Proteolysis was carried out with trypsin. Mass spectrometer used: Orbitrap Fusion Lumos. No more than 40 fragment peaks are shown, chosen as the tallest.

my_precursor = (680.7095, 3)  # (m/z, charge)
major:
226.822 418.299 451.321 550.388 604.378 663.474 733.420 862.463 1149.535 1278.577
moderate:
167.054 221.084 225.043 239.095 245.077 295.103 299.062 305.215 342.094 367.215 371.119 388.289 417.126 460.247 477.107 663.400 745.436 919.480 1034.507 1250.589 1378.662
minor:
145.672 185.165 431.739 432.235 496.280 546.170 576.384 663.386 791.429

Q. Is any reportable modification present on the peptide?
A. Yes, this peptide carries a TMTpro tag on the N-terminus, formylation on S6 and a TMTpro tag on K12.

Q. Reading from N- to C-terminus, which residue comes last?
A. K = lysine.

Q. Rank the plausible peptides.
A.
1. (+304.21)-IWEEGS(+27.99)DEVLVK(+304.21) (highly likely)

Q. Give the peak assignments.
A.
mz,ion
451.321,y_1
550.388,y_2
663.474,y_3
418.299,b_1
604.378,b_2
733.420,b_3
862.463,b_4
919.480,b_5
1034.507,b_6
1149.535,b_7
1278.577,b_8
576.384,a_2
1250.589,a_8
245.077,int(DE)
417.126,int(EGS(+27.99)D)
305.215,tag ion

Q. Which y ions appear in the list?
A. y1, y2 and y3.

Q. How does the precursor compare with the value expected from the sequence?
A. The deviation from the calculated m/z of 680.7097 is -0.3 ppm.